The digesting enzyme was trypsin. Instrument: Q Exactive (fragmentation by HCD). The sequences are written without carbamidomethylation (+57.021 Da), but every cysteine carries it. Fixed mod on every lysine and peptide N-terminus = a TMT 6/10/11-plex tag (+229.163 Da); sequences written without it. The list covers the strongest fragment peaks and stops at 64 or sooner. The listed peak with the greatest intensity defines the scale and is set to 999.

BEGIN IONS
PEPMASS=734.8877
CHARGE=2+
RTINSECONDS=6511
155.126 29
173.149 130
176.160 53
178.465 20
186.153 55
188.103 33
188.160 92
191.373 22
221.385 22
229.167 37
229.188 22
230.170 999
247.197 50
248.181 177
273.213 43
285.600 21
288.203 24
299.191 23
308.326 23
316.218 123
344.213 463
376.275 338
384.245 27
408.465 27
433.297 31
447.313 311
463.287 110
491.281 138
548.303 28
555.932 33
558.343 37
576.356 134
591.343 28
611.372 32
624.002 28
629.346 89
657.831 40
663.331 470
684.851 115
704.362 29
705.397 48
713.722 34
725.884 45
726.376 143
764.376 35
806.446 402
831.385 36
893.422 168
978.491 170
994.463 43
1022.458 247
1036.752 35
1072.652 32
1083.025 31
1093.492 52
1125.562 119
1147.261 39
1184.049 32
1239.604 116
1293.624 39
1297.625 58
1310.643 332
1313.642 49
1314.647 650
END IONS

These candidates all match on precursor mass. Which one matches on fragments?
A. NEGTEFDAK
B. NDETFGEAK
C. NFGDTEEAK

C (NFGDTEEAK).

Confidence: confident
Ions assigned: 230.170 tag ion, 663.331 b4, 344.213 b1, 806.446 y5, 376.275 y1, 447.313 y2, 1022.458 b7, 978.491 y7, 893.422 b6, 726.376 p-NH3++, 491.281 b2, 576.356 y3, 316.218 a1, 1125.562 y8, 463.287 a2, 1093.492 b8, 705.397 y4, 725.884 p-H2O++, 994.463 a7, 558.343 y3-H2O, 764.376 b5, 548.303 b3